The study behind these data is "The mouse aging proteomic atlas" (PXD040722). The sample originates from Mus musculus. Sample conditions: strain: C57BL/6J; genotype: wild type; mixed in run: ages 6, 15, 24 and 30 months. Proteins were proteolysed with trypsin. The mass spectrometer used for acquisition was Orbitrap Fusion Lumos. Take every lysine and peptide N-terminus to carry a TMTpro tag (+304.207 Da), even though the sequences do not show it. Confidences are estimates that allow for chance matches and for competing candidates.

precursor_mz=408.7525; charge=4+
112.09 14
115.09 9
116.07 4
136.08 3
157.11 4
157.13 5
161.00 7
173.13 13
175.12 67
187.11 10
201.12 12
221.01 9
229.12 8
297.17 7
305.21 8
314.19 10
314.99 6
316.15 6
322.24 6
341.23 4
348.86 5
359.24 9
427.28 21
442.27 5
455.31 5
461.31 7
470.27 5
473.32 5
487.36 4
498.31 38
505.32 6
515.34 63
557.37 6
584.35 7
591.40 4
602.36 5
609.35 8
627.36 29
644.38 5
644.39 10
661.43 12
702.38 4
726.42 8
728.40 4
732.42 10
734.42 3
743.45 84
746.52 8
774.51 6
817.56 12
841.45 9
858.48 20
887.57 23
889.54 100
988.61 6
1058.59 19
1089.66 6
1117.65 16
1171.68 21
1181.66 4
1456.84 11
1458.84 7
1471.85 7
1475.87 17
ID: RLSLDVEALRR - secure
Elemental formula: C64[13C]7H127N21[15N]2O20 | Calculated monoisotopic mass: 1630.9803 Da | Precursor error: +0.3 ppm | Matched intensity: 73% | Cleavages seen: 8 of 10 | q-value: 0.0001 | Protein match: Desmoplakin (Dsp, E9Q557) | Organism: Mus musculus | Precursor neutral mass: 1630.981 Da | Residues whose order the peaks leave open: A8-R10
What each peak is:
112.09 14 imm(R-NH3)
115.09 9 n/a
116.07 4 n/a
136.08 3 n/a
157.11 4 y1-H2O
157.13 5 n/a
161.00 7 n/a
173.13 13 int LS-CO
175.12 67 y1
187.11 10 n/a
201.12 12 int LS
221.01 9 n/a
229.12 8 int LD
297.17 7 n/a
305.21 8 tag ion
314.19 10 y2-NH3
314.99 6 n/a
316.15 6 int SLD
322.24 6 n/a
341.23 4 int ALR
348.86 5 n/a
359.24 9 n/a
427.28 21 y3-NH3
442.27 5 n/a
455.31 5 n/a
461.31 7 b1
470.27 5 int EALR
473.32 5 n/a
487.36 4 n/a
498.31 38 y4-NH3
505.32 6 n/a
515.34 63 y4
557.37 6 b2-NH3
584.35 7 n/a
591.40 4 n/a
602.36 5 n/a
609.35 8 n/a
627.36 29 y5-NH3
644.38 5 y5
644.39 10 n/a
661.43 12 b3
702.38 4 n/a
726.42 8 y6-NH3
728.40 4 n/a
732.42 10 n/a
734.42 3 n/a
743.45 84 y6
746.52 8 a4
774.51 6 b4
817.56 12 n/a
841.45 9 y7-NH3
858.48 20 y7
887.57 23 n/a
889.54 100 b5
988.61 6 b6
1058.59 19 y9
1089.66 6 a7
1117.65 16 b7
1171.68 21 y10
1181.66 4 n/a
1456.84 11 n/a
1458.84 7 n/a
1471.85 7 n/a
1475.87 17 n/a